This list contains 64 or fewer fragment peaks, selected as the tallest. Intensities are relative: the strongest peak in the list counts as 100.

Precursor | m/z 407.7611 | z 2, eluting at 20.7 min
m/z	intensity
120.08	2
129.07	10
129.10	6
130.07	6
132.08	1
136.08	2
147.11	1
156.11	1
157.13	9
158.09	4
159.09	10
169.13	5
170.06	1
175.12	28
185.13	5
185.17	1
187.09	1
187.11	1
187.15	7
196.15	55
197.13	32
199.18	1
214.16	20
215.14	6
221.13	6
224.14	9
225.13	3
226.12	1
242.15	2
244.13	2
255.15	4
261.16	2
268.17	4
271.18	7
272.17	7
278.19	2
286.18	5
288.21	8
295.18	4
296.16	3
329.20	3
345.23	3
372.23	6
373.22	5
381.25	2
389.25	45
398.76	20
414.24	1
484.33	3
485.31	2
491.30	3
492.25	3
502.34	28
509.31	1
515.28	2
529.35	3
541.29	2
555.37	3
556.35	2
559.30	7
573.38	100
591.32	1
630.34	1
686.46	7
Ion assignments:
- internal IA-CO, 157.13
- y1-NH3, 158.09
- y1, 175.12
- internal IA, 185.13
- internal LT-CO, 187.15
- internal LT-H2O, 197.13
- a2, 214.16
- internal LT, 215.14
- b2-H2O, 224.14
- b2-NH3, 225.13
- b2, 242.15
- internal ALT-H2O, 268.17
- y2-NH3, 271.18
- y5-H2O++, 278.19
- internal ALT, 286.18
- y2, 288.21
- b3-H2O, 295.18
- b3-NH3, 296.16
- y3-NH3, 372.23
- y3, 389.25
- prec-H2O++, 398.76
- y4-H2O, 484.33
- y4-NH3, 485.31
- y4, 502.34
- b5-H2O, 509.31
- y5-H2O, 555.37
- y5-NH3, 556.35
- y5, 573.38
- y6, 686.46
Hits:
#1 QIALTIR (confidence 99%)
Mods: none
Precursor error: +0.5 ppm
Explained intensity: 69%
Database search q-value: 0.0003
Protein match: Small ribosomal subunit protein uS7 (rpsG, Q1Q142)
Position in protein: 97-103
Organism: Kuenenia stuttgartiensis
Precursor neutral mass: 813.508 Da
Order taken from the database: none

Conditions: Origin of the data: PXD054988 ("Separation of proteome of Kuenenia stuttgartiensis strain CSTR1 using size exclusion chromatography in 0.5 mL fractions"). Sample organism: Candidatus Kuenenia stuttgartensis. French press lysis, SEC (Superdex 200, 100 mM ammonium bicarbonate), GAPDH internal standard, DTT/IAA, trypsin digestion, C18 desalting, nano-LC-MS/MS on Orbitrap Fusion, 60 min gradient. Experimental condition: run type: fraction series; strain: CSTR1; material: cell extract; extract: size exclusion fraction F3 (0.5 mL); fraction: F3. The digesting enzyme was trypsin. These are HCD spectra acquired on Orbitrap Fusion.